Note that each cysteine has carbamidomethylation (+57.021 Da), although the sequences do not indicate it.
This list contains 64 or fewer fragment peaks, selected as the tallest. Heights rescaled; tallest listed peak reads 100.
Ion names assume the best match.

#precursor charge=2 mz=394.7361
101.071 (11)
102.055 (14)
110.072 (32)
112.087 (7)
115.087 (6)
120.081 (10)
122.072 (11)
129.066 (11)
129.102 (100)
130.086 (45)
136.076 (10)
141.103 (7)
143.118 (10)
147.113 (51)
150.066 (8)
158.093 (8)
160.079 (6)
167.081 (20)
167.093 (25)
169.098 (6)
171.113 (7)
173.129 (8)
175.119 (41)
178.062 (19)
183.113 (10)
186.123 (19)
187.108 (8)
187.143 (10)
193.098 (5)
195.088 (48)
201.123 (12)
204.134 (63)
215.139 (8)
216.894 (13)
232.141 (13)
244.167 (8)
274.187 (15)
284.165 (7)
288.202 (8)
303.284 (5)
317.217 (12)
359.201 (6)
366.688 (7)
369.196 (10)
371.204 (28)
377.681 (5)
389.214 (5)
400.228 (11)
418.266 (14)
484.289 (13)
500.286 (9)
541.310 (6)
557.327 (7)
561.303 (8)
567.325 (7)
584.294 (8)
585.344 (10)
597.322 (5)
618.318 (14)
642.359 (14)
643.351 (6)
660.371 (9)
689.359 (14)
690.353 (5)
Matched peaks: y1 +K at 147.113, y2 +G at 204.134, y4 +LT at 418.266, b3 +RVD at 371.204, b4 +L at 484.289, b6 +TG at 642.359, y1-18 at 129.102, y1-17 at 130.086, y2-18 at 186.123, y2-17 at 187.108, y4-17^2+ at 201.123, b5-18 at 567.325, b5-18^2+ at 284.165, imm. R-17 at 112.087
ID: RVDLTGK (0.95)
Chemical formula: C33H61N11O11
Explained intensity: 40%
Cleavages seen: 4 of 6
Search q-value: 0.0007
Protein match: MTOR-associated protein MEAK7 (MEAK7, Q6P9B6)
Taxon: Homo sapiens
Residues whose order the peaks leave open: R1-D3

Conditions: Origin (species): Homo sapiens. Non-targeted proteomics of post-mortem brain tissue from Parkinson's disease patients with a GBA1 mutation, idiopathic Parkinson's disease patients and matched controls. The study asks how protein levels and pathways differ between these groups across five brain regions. Recorded for this sample: material: brain tissue; clinical group: idiopathic Parkinson's disease. The proteins had been digested by trypsin. The spectra come from Q Exactive HF, and fragmentation was by HCD.